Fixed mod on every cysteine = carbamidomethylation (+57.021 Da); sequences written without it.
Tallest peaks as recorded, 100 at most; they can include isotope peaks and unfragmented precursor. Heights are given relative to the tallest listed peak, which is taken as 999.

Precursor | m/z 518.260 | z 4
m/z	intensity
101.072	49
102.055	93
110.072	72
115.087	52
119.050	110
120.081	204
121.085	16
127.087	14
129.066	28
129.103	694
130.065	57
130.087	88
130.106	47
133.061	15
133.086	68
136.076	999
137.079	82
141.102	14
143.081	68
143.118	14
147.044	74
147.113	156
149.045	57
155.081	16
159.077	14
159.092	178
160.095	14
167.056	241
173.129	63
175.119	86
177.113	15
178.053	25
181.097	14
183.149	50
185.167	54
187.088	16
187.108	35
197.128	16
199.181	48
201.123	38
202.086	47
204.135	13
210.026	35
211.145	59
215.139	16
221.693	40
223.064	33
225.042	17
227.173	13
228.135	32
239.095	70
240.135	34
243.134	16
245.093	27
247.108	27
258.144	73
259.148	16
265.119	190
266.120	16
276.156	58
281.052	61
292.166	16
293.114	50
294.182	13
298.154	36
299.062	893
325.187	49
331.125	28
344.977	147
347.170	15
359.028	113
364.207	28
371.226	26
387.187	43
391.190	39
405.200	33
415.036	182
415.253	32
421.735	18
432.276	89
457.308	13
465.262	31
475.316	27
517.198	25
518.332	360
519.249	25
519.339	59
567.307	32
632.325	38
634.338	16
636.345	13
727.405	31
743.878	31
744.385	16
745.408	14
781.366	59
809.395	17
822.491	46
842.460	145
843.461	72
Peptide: YEYKSDQWKPLNLEEK, probability 0.99
Modifications: none | Molecular formula: C95H140N22O30 | Monoisotopic mass: 2069.0106 Da | Cleavages seen: 8 of 15 | Protein match: Eukaryotic translation initiation factor 4 gamma 1 (EIF4G1, Q04637) | Observed mass: 2069.011 Da | Order not shown by the fragments: Y1-E2, Y3-K4, S5-K9, N12-L13
Explained peaks:
imm Q 101.072
imm E 102.055
y1-H2O 129.103
y1-NH3 130.087
y1-H2O 13C 130.106
imm Y 136.076
imm Y 13C 137.079
y1 147.113
imm W 159.092
imm W 13C 160.095
y2-H2O 258.144
y2-H2O 13C 259.148
a2 265.119
a2 13C 266.120
y2 276.156
b2 293.114
int(PLN) 325.187
int(SDQ) 331.125
y6-H2O++ 364.207
y3-H2O 387.187
y3 405.200
y7++ 421.735
y5 632.325
y10-NH3++ 634.338
y6-H2O 727.405
y12++ 743.878
y12++ 13C 744.385
y6 745.408
y7 842.460
y7 13C 843.461

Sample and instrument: The sample was sourced from Homo sapiens. Conditions of this sample: material: colon tissue; method: LC-MS/MS, Q Exactive HF. Protease for the digest: trypsin. Fragmentation was carried out by HCD.